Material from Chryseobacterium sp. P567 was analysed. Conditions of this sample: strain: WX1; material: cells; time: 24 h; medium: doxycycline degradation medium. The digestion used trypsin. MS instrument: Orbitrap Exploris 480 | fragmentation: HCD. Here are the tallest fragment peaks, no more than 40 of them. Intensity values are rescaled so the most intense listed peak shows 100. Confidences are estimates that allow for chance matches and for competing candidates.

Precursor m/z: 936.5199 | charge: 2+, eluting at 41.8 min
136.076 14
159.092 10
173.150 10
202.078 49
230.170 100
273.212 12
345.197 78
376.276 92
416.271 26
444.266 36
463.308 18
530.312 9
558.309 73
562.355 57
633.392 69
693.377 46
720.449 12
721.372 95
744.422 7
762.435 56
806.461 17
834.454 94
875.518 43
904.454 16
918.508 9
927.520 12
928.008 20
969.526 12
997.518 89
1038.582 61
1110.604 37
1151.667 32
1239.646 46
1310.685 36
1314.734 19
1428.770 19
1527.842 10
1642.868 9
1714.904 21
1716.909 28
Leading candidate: [TMT6plex]-DVNYLYIEAWK[TMT6plex]
ID confidence: confident
Molecular formula: C84[13C]8H136N16[15N]2O23
Mass error: +0.9 ppm
Share of listed intensity explained: 88%
Cleavages seen: 10 of 10
Order taken from the database: none
Fragment matches: y1 376.276; y2 562.355; y3 633.392; y4 762.435; y5 875.518; y6 1038.582; y7 1151.667; y8 1314.734; y9 1428.770; y10 1527.842; b1 345.197; b2 444.266; b3 558.309; b4 721.372; b5 834.454; b6 997.518; b7 1110.604; b8 1239.646; b9 1310.685; y4-18 744.422; a2 416.271; a3 530.312; a4 693.377; a5 806.461; a6 969.526; parent-18(2+) 927.520; parent-17(2+) 928.008; imm(Y) 136.076; imm(W) 159.092; whole tag 230.170